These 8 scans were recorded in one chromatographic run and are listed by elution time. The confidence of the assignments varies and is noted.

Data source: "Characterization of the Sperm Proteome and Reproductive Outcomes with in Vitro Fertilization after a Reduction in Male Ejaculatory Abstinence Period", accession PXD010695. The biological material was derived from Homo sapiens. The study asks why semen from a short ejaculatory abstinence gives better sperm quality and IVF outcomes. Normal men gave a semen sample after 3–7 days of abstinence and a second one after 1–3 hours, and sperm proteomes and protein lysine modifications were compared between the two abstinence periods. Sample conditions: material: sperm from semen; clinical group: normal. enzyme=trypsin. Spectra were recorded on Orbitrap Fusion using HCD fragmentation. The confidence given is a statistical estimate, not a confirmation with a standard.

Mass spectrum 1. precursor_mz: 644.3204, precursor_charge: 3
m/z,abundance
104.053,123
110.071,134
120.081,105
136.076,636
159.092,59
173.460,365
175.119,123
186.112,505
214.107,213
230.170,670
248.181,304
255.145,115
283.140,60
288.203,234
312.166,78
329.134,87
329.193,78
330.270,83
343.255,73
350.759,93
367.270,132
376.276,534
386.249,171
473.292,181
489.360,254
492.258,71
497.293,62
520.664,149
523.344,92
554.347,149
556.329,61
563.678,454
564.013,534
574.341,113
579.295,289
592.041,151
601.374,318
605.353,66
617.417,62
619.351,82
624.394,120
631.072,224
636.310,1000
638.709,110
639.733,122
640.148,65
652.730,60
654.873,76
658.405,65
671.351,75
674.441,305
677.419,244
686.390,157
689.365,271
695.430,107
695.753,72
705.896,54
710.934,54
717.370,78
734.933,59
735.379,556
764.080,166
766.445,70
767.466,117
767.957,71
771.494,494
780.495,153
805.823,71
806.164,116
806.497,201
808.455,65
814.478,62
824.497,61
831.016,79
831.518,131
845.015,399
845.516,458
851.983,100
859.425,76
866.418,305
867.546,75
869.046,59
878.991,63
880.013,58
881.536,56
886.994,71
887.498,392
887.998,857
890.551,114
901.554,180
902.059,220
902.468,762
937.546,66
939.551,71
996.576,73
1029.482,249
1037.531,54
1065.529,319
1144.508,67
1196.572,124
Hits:
- [+229.1629]-IDK[+100.0160]TDYMVGSYGPR, 0.90
Modifications: a TMT 6/10/11-plex tag on the N-terminus and succinylation on K3; Molecular formula: C82[13C]4H132N19[15N]O28S; Calculated mass: 1929.9345 Da; Mass error: +2.5 ppm; Matched intensity: 31%; Source protein: Rho GDP-dissociation inhibitor 1 (ARHGDIA, P52565); Organism: Homo sapiens; Precursor neutral mass: 1929.939 Da; Order not shown by the fragments: D2-K3, G12-P13
Assigned peaks: 175.12 [y1], 329.19 [y3], 492.26 [y4], 579.30 [y5], 636.31 [y6], 735.38 [y7], 866.42 [y8], 1029.48 [y9], 1144.51 [y10], 343.26 [b1], 686.39 [b3], 902.47 [b5], 1065.53 [b6], 1196.57 [b7], 255.15 [y2-NH3], 312.17 [y3-NH3], 717.37 [y7-H2O], 1037.53 [a6], 104.05 [immonium M], 136.08 [immonium Y], 230.17 [intact tag]

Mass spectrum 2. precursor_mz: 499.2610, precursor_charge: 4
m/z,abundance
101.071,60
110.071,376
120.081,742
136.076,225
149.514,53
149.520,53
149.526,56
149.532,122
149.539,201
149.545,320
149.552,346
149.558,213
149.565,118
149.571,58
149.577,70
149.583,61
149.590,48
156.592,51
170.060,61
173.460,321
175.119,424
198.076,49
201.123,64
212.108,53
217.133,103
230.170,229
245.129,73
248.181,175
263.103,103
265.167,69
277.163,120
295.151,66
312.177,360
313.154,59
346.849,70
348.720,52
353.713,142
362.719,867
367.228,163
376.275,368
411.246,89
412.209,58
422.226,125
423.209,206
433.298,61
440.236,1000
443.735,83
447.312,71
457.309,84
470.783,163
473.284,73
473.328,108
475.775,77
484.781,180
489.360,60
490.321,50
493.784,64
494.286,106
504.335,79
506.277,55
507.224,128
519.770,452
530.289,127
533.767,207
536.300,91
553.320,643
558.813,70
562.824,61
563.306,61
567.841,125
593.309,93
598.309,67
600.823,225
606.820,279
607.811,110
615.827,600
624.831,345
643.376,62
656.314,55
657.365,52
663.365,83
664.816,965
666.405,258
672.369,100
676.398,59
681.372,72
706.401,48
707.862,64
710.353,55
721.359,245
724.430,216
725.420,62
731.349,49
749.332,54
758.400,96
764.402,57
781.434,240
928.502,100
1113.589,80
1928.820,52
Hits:
- [+229.1629]-ARPST[+79.9663]PFFDLLQHR, 0.55
- [+229.1629]-ARPS[+79.9663]TPFFDLLQHR, 0.45
Source protein: Cilia- and flagella-associated protein 77 (CFAP77, Q6ZQR2); Organism: Homo sapiens; Precursor neutral mass: 1993.015 Da
Assigned peaks, taking the likeliest candidate: 175.12 [y1], 312.18 [y2], 156.59 [y2++], 440.24 [y3], 553.32 [y4], 277.16 [y4++], 666.41 [y5], 781.43 [y6], 928.50 [y7], 457.31 [b2], 533.77 [b7++], 664.82 [b9++], 721.36 [b10++], 295.15 [y2-NH3], 422.23 [y3-H2O], 423.21 [y3-NH3], 212.11 [y3-NH3++], 764.40 [y6-NH3], 724.43 [b5-H3PO4], 362.72 [b5-H3PO4++], 411.25 [b6-H3PO4++], 484.78 [b7-H3PO4++], 615.83 [b9-H3PO4++], 672.37 [b10-H3PO4++], 217.13 [int PF-CO], 245.13 [int PF], 263.10 [int FD], 507.22 [int PFFD], 101.07 [immonium Q], 110.07 [immonium H], 120.08 [immonium F], 230.17 [intact tag]

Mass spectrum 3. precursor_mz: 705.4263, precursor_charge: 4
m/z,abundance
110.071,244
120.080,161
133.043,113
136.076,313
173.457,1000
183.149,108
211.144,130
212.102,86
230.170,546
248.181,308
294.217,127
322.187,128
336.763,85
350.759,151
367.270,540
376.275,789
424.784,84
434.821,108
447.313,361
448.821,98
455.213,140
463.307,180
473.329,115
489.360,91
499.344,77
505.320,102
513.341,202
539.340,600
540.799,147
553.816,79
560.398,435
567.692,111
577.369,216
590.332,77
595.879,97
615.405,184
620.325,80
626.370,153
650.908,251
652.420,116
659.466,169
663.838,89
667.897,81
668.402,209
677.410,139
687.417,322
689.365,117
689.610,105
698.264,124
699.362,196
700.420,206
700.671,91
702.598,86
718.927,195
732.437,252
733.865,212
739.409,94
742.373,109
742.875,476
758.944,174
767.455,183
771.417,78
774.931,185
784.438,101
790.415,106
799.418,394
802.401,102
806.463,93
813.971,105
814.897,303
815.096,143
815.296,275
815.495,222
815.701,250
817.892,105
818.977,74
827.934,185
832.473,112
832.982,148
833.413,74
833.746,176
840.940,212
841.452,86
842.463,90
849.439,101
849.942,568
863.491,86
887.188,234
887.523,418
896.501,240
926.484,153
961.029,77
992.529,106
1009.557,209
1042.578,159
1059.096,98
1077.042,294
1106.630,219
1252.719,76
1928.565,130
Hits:
- [+229.1629]-K[+229.1629]LPVEQFYYLTQN[+0.9840]K[+229.1629]K[+229.1629] isolated at M+2, 0.90
Modifications: a TMT 6/10/11-plex tag on the N-terminus, a TMT 6/10/11-plex tag on K1, deamidation on N13, a TMT 6/10/11-plex tag on K14 and a TMT 6/10/11-plex tag on K15; Molecular formula: C122[13C]16H218N24[15N]4O33; Calculated mass: 2815.6659 Da; Matched intensity: 33%; Source protein: Sperm-associated microtubule inner protein 4 (SPMIP4, Q8N865); Organism: Homo sapiens; Precursor neutral mass: 2817.676 Da (M+2 peak); Order not shown by the fragments: P3-V4, T11-Q12
Assigned peaks: 376.28 [y1], 367.27 [y2++], 424.78 [y3++], 539.34 [y5++], 595.88 [y6++], 677.41 [y7++], 758.94 [y8++], 832.47 [y9++], 896.50 [y10++], 961.03 [y11++], 1059.10 [y13++], 294.22 [b1++], 350.76 [b2++], 448.82 [b4++], 513.34 [b5++], 577.37 [b6++], 650.91 [b7++], 732.44 [b8++], 813.97 [b9++], 1042.58 [b13++], 668.40 [y7-H2O++], 1106.63 [y14-H2O++], 700.42 [precursor-H2O++++], 700.67 [precursor-NH3++++], 120.08 [immonium F], 136.08 [immonium Y], 230.17 [intact tag], 832.98 [y9++ iso1]

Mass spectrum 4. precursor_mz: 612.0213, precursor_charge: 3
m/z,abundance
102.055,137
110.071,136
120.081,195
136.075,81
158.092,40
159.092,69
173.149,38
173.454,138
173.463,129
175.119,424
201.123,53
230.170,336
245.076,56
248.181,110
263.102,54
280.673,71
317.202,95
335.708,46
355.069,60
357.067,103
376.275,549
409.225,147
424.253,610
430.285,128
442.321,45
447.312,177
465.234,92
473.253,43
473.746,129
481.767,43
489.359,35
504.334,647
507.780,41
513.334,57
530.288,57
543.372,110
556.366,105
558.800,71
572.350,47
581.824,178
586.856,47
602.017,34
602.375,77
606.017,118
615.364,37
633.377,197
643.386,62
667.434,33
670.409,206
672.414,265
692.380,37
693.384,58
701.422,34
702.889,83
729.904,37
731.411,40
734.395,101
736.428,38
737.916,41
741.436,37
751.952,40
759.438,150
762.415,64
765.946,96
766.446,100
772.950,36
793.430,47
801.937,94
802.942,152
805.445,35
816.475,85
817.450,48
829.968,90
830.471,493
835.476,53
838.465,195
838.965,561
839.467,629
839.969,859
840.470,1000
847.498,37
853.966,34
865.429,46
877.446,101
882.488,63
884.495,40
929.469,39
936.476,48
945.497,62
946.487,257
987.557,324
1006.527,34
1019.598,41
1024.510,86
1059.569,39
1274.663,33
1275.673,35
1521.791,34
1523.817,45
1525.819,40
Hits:
- [+229.1629]-SILESLDK[+229.1629]WER, 0.99
Modifications: a TMT 6/10/11-plex tag on the N-terminus and a TMT 6/10/11-plex tag on K8; Molecular formula: C77[13C]8H138N18[15N]2O24; Calculated mass: 1833.0402 Da; Mass error: +1.0 ppm; Matched intensity: 30%; Source protein: cAMP-dependent protein kinase type I-alpha regulatory subunit (PRKAR1A, P10644); Organism: Homo sapiens; Precursor neutral mass: 1833.042 Da; Order not shown by the fragments: K8-W9
Assigned peaks: 175.12 [y1], 847.50 [y4], 424.25 [y4++], 481.77 [y5++], 581.82 [y7++], 702.89 [y9++], 317.20 [b1], 430.29 [b2], 543.37 [b3], 672.41 [b4], 759.44 [b5], 987.56 [b7], 765.95 [b9++], 830.47 [b10++], 158.09 [y1-NH3], 945.50 [y5-NH3], 473.25 [y5-NH3++], 1274.66 [y8-NH3], 741.44 [b5-H2O], 606.02 [precursor-H2O+++], 102.06 [immonium E], 159.09 [immonium W], 230.17 [intact tag], 766.45 [b9++ iso1], 1275.67 [y8-NH3 iso1]

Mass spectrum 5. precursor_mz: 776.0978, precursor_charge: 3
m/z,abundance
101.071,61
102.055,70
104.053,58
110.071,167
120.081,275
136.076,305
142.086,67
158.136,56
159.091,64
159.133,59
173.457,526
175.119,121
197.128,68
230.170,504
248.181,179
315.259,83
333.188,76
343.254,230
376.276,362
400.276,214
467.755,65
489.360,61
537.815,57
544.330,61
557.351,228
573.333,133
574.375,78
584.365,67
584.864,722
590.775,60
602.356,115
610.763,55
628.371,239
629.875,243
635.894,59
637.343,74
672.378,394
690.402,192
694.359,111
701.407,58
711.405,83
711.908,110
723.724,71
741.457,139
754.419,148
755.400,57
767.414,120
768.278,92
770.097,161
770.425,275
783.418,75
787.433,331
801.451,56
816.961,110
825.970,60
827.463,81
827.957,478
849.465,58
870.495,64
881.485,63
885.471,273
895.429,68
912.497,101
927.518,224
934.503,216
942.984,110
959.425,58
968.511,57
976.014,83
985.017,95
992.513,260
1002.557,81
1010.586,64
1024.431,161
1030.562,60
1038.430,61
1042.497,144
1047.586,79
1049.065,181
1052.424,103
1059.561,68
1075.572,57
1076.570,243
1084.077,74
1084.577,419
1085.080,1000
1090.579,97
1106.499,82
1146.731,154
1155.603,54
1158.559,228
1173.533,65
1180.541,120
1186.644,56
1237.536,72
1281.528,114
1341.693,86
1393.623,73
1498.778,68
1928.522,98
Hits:
- [+229.1629]-IVDDWANDGWGLK[+229.1629]K[+229.1629] + a sodium ion in place of a proton (+21.982 Da) (site open), 0.40
Precursor neutral mass: 2325.272 Da
Assigned peaks: 376.28 [y1], 1146.73 [y6], 827.96 [y10++], 885.47 [y11++], 942.98 [y12++], 992.51 [y13++], 343.25 [b1], 557.35 [b3], 672.38 [b4], 1180.54 [b8], 976.01 [b13++], 690.40 [y8-H2O++], 315.26 [a1], 770.10 [precursor-H2O+++], 770.43 [precursor-NH3+++], 159.09 [immonium W], 230.17 [intact tag]

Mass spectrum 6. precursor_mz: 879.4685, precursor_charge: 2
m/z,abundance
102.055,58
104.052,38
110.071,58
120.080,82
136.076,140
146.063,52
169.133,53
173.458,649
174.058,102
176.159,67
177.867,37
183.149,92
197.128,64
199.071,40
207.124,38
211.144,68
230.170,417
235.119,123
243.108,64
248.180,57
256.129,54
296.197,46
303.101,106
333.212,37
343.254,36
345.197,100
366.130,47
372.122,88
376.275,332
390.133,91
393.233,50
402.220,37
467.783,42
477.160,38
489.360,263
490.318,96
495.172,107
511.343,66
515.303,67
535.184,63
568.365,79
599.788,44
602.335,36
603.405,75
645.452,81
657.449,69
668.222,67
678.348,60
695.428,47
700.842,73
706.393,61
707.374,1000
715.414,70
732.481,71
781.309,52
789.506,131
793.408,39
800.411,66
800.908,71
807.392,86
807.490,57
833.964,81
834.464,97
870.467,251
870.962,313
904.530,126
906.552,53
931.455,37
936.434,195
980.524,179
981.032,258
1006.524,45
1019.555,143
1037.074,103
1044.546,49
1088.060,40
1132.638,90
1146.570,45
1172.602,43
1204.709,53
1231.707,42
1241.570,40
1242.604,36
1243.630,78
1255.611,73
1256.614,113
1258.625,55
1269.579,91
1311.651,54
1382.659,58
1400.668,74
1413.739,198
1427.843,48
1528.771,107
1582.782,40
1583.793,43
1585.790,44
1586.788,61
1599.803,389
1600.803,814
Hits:
- [+229.1629]-DGLAQLMC[+57.0215]ELK[+229.1629] plus a sodium ion in place of a proton (+21.982 Da), site not determined, 0.90
Source protein: Bifunctional epoxide hydrolase 2 (EPHX2, P34913); Organism: Homo sapiens; Precursor neutral mass: 1756.922 Da
Assigned peaks: 376.28 [y1], 489.36 [y2], 800.41 [y4], 931.46 [y5], 1044.55 [y6], 1172.60 [y7], 1243.63 [y8], 1413.74 [y10], 707.37 [y10++], 345.20 [b1], 402.22 [b2], 515.30 [b3], 1269.58 [b9], 1382.66 [b10], 870.47 [precursor-H2O++], 870.96 [precursor-NH3++], 104.05 [immonium M], 230.17 [intact tag]

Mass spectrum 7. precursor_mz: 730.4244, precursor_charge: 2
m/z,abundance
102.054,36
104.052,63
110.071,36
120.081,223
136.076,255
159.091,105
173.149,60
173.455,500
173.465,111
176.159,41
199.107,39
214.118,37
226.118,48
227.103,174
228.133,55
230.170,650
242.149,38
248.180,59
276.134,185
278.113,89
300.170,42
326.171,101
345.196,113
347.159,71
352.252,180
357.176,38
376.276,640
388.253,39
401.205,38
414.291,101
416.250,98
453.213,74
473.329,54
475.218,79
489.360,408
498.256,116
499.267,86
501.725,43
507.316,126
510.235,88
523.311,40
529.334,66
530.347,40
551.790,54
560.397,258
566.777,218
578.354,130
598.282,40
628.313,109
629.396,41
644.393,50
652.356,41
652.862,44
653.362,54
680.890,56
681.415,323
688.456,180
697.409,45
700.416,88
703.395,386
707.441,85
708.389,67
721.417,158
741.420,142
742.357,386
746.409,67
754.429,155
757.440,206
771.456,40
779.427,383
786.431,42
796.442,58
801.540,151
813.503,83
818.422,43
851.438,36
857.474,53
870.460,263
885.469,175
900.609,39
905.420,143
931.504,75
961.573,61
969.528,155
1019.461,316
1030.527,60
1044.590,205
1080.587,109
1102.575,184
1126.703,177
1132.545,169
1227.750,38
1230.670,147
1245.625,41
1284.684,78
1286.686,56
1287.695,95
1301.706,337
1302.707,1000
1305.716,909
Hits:
- [+229.1629]-WLLDFASK[+229.1629] with a sodium ion in place of a proton (+21.982 Da); the site is not settled, 0.90
Source protein: Long-chain-fatty-acid--CoA ligase 1 (ACSL1, P33121); Organism: Homo sapiens; Precursor neutral mass: 1458.834 Da
Assigned peaks: 376.28 [y1], 681.42 [y4], 818.42 [y5], 931.50 [y6], 1044.59 [y7], 416.25 [b1], 529.33 [b2], 779.43 [b4], 401.21 [y5-NH3++], 388.25 [a1], 721.42 [precursor-H2O++], 120.08 [immonium F], 159.09 [immonium W], 230.17 [intact tag]

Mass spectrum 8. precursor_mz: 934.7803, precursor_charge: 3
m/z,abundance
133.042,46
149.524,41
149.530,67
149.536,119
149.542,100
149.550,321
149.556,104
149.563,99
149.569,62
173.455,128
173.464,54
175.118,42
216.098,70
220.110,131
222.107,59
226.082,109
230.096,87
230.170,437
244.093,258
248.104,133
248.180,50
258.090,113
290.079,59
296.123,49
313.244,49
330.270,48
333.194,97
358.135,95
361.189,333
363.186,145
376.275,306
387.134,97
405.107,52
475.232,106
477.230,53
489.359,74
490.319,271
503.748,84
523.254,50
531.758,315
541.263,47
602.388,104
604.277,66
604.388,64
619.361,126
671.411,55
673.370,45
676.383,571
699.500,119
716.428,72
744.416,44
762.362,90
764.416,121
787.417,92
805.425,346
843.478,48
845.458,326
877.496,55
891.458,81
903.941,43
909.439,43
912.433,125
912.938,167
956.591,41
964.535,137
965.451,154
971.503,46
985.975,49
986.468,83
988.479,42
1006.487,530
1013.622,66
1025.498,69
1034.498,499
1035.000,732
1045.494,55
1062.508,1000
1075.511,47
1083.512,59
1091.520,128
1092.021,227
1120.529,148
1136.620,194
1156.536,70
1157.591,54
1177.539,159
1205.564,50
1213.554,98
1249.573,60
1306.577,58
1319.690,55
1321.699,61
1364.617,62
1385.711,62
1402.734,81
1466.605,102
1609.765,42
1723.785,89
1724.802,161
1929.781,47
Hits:
- [+229.1629]-MEENESQK[+229.1629]C[+57.0215]EPC[+57.0215]LPYSADR isolated at M+1, 0.40
Precursor neutral mass: 2801.319 Da (M+1 peak)
Assigned peaks: 175.12 [y1], 361.19 [y3], 604.28 [y10++], 1724.80 [y12], 1035.00 [y15++], 1092.02 [y16++], 1156.54 [y17++], 1723.79 [b10], 1177.54 [b15++], 216.10 [y4-NH3++], 1083.51 [y16-NH3++], 133.04 [immonium C(cam)], 230.17 [intact tag]